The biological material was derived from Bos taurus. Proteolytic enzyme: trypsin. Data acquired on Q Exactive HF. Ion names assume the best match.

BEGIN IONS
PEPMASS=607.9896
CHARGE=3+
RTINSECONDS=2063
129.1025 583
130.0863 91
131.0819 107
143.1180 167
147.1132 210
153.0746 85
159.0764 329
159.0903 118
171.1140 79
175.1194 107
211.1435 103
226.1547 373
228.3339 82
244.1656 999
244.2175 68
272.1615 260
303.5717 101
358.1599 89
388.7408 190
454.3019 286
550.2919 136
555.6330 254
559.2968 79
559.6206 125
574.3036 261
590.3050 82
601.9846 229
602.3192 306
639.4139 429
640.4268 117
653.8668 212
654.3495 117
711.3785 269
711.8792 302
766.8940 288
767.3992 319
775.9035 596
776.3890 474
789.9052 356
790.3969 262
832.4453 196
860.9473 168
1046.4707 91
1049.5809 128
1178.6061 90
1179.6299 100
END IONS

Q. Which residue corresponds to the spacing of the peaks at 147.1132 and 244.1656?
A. The distance between the peaks is 97.0524, which fits the residue mass of proline (P), 97.0528.

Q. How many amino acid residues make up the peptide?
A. 16 residues in total.

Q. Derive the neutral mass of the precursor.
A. The value is 1820.947 Da, the product of (m/z − 1.00728) and 3.

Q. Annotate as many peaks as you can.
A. 147.11 y1 +K, 244.17 y2 +P, 454.30 y4 +PL, 639.41 y6 +GK, 388.74 y7^2 +H, 1049.58 y9 +SW, 653.87 y11^2 +KE, 711.38 y12^2 +D, 775.90 y13^2 +E, 832.45 y14^2 +I, 860.95 y15^2 +G, 574.30 y15^3, 159.08 b2 +TG, 272.16 b3 +I, 1046.47 b9, 789.91 b14^2, 129.10 y1-H2O, 130.09 y1-NH3, 226.15 y2-H2O, 766.89 y13-H2O^2, 767.40 y13-NH3^2, 131.08 a2, 601.98 precursor-H2O^3, 602.32 precursor-NH3^3, 143.12 internal GI-CO, 171.11 internal GI, 211.14 internal PL, 358.16 internal IED, 159.09 immonium W, 711.88 y12^2+i

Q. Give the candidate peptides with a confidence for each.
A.
* TGIEDKESWHGKPLPK - high